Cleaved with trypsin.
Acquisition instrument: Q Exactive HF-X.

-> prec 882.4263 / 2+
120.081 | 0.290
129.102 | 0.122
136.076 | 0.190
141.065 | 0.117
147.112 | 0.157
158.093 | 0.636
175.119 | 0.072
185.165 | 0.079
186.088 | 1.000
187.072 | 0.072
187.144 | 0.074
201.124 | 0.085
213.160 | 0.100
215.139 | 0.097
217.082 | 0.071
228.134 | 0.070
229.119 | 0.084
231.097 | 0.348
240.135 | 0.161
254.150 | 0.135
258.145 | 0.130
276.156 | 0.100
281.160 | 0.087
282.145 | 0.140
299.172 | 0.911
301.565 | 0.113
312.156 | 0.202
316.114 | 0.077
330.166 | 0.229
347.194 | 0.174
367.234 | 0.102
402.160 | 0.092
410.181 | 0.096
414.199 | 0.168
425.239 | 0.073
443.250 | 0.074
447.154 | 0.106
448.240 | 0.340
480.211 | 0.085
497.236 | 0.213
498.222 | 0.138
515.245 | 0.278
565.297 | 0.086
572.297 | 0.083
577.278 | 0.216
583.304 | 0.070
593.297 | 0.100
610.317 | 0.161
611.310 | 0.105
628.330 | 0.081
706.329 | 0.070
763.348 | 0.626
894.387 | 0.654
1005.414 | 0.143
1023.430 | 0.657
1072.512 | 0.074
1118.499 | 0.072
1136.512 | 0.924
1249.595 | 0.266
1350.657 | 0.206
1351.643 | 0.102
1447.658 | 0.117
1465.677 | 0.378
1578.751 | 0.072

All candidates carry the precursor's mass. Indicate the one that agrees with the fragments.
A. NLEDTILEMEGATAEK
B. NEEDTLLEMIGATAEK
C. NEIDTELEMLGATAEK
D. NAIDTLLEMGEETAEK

D (NAIDTLLEMGEETAEK). How many b and y ions does each candidate match? 5 for A, 4 for B, 4 for C and 19 for D.

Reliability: secure, 99%
Peak identities:
129.10	y1-18
147.11	y1
158.09	a2
186.09	b2
187.07	int GE
187.14	int TL-28
201.12	int ID-28
215.14	int TL
217.08	int DT
229.12	int ID
231.10	int ET
258.15	y2-18
276.16	y2
281.16	b3-18
282.15	b3-17
299.17	b3
316.11	int GEE
330.17	y3-17
347.19	y3
414.20	b4
443.25	int IDTL
447.15	int EMGE
448.24	y4
497.24	b5-18
498.22	b5-17
515.25	b5
577.28	y5
610.32	b6-18
611.31	b6-17
628.33	b6
706.33	y6
763.35	y7
894.39	y8
1005.41	y9-18
1023.43	y9
1118.50	y10-18
1136.51	y10
1249.60	y11
1350.66	y12
1447.66	y13-18
1465.68	y13
1578.75	y14